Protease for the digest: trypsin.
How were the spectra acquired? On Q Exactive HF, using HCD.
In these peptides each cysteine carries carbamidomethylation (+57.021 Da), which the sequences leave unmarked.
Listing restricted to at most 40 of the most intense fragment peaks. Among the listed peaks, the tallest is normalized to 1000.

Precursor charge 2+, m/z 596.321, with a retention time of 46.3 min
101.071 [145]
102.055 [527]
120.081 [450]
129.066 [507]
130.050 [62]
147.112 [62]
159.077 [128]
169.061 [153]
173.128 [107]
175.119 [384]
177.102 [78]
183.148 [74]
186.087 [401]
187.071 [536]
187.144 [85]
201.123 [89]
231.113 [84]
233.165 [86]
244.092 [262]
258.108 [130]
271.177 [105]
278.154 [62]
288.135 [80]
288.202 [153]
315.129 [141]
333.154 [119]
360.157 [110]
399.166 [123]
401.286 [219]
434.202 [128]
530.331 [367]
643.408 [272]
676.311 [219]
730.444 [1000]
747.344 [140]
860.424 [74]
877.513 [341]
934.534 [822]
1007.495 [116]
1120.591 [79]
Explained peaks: a2 at 101.07, immonium E at 102.06, immonium F at 120.08, b2 at 129.07, int. GE-CO at 159.08, int. GE-H2O at 169.06, int. SL-CO at 173.13, y1 at 175.12, int. GE at 187.07, int. SL at 201.12, int. GEG at 244.09, b3 at 258.11, y2-NH3 at 271.18, y2 at 288.20, b4 at 315.13, y3 at 401.29, y4 at 530.33, y5 at 643.41, y6 at 730.44, y7 at 877.51, y8 at 934.53, y10 at 1120.59
Putative peptide: AGEGFSLELIR (almost certain)
Elemental formula: C53H86N14O17
Calculated mass: 1190.6295 Da
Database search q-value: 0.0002
Measured neutral mass: 1190.627 Da
Cleavage: one end was not made by the enzyme